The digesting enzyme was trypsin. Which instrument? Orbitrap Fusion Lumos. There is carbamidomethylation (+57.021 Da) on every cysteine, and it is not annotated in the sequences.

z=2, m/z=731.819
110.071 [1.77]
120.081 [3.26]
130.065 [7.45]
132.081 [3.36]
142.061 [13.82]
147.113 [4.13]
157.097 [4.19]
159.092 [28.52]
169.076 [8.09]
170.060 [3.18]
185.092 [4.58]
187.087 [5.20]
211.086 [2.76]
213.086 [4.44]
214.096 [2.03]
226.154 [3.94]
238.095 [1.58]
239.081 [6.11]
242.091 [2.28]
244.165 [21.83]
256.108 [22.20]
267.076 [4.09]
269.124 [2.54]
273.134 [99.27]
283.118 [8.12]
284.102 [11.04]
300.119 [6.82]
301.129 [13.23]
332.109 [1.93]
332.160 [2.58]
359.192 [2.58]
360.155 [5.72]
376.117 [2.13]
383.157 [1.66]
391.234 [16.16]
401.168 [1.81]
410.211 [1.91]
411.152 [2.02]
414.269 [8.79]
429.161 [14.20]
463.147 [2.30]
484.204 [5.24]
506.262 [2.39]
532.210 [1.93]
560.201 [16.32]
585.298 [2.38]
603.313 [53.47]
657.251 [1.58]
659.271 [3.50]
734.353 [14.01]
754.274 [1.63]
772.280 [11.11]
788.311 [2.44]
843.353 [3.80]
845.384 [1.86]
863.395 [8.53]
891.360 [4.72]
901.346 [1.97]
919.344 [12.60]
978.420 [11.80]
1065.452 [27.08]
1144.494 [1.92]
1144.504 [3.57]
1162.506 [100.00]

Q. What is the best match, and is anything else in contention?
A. NWPSDEMPDFPK
Assignment confidence: almost certain, 99%

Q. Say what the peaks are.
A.
120.08 imm. F
147.11 y1
157.10 internal PS-CO
159.09 imm. W
185.09 internal PS
213.09 internal PD
226.15 y2-H2O
244.17 y2
273.13 a2
283.12 b2-H2O
284.10 b2-NH3
300.12 internal PSD
301.13 b2
332.11 internal SDE
360.16 internal PDF
376.12 internal DEM
391.23 y3
429.16 internal PSDE
463.15 internal SDEM
506.26 y4
560.20 internal PSDEM
585.30 y5-H2O
603.31 y5
657.25 internal PSDEMP
734.35 y6
845.38 y7-H2O
863.40 y7
978.42 y8
1065.45 y9
1144.49 y10-H2O
1162.51 y10

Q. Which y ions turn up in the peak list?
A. y1, y2, y3, y4, y5, y6, y7, y8, y9 and y10.

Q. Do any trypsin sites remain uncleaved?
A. It has none.